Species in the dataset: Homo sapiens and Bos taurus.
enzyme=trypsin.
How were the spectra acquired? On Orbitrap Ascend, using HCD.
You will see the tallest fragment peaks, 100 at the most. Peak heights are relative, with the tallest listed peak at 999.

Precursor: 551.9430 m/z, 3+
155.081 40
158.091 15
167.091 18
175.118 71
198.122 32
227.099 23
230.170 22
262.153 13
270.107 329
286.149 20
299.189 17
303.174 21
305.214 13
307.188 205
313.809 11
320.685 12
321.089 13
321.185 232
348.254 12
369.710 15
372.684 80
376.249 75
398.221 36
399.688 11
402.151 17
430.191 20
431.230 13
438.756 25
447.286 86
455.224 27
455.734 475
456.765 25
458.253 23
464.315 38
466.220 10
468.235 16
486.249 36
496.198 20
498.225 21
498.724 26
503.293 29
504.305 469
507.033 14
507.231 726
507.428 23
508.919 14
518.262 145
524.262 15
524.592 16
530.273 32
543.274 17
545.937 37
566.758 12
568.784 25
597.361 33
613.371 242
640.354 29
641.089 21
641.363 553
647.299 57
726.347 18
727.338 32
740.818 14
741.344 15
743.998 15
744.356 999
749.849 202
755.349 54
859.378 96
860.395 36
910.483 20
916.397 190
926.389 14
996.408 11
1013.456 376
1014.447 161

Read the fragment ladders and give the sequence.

A neutral mass of 1652.807 Da follows from the precursor at m/z 551.9430 with charge 3+.

Here is the y series, read from the C-terminus and starting from water plus a proton (19.018):
y1 175.118: +156.100 = R
y2 303.174: +128.056 = Q
y3 431.230: +128.056 = Q
y4 518.262: +87.032 = S
y5 647.299: +129.037 = E
y6 744.356: +97.057 = P
y7 859.378: +115.022 = D
y8 916.397: +57.019 = G
y9 1013.456: +97.059 = P
Beyond the last y ion, up to the whole peptide (MH+): 640.36 = an unassigned stretch

b series from the N-terminal end, starting value H+ (1.007):
b1 376.249: +375.242 = A with the terminal +304.21
b2 447.286: +71.037 = A
b3 504.305: +57.019 = G
b4 641.363: +137.058 = H

Result: (tmtpro)-AAGHPGDPESQQR, 1652.819 Da (calculated).

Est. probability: 99%
Interpreted peaks: 744.356 = y6, 507.231 = y9 2+, 641.363 = b4, 455.734 = b7 2+, 504.305 = b3, 1013.456 = y9, 270.107 = internal-PGD, 613.371 = a4, 321.185 = b4 2+, 916.397 = y8, 518.262 = y4, 859.378 = y7, 447.286 = b2, 372.684 = y6 2+, 376.249 = b1, 175.118 = y1, 647.299 = y5, 155.081 = internal-PG, 545.937 = prec-H2O 3+, 398.221 = b6 2+, 727.338 = y6-NH3, 498.724 = y9-NH3 2+, 568.784 = b9 2+, 227.099 = internal-PE, 498.225 = y9-H2O 2+, 303.174 = y2, 496.198 = internal-PGDPE, 286.149 = y2-NH3, 430.191 = y7 2+, 726.347 = y6-H2O, 369.710 = b5 2+, 158.091 = y1-NH3, 431.230 = y3, 348.254 = a1, 566.758 = y10-H2O 2+